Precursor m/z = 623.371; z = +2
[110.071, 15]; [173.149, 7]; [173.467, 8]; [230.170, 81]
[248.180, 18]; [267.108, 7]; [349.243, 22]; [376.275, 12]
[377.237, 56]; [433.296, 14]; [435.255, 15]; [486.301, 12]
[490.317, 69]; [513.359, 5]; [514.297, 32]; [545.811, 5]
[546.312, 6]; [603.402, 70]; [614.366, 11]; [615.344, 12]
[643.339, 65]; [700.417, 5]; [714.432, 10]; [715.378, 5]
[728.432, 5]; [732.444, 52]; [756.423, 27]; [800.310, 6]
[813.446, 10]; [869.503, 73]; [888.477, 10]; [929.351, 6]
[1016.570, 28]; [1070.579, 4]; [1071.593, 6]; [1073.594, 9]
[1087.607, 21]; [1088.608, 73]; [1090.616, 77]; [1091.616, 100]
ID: [TMT6plex]-FHEIGGK[TMT6plex]
Assignment confidence: near certain
Next best: none found
PTMs: a TMT 6/10/11-plex tag on the N-terminus and a TMT 6/10/11-plex tag on K7
Molecular formula: C52[13C]8H94N12[15N]2O14
Monoisotopic mass: 1244.7283 Da
Cleavages seen: 6 of 6
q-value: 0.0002
Protein: NADH-ubiquinone oxidoreductase 78 kDa subunit, mitochondrial (CTHT_0005960, G0RYA1)
Location: 163-169
Protein's organism: Chaetomium thermophilum
Order not shown by the fragments: none
Fragment ions: 376.275 y1; 433.296 y2; 490.317 y3; 603.402 y4; 732.444 y5; 869.503 y6; 435.255 y6++; 377.237 b1; 514.297 b2; 643.339 b3; 756.423 b4; 813.446 b5; 714.432 y5-H2O; 349.243 a1; 486.301 a2; 615.344 a3; 728.432 a4; 614.366 precursor-H2O++; 267.108 int. HE; 110.071 immonium H; 230.170 cleaved tag

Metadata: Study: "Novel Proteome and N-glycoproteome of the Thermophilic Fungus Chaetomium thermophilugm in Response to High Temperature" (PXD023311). The sample comes from Thermochaetoides thermophila. The sample: strain: CGMCC 3.17990; material: mycelium; medium: CCM medium; time: 3 days growth; temperature: 30, 50 and 55 °C mixed in one TMT set; fraction: 9. Protease used: trypsin. For these measurements the instrument was Q Exactive Plus and fragmentation was done by HCD.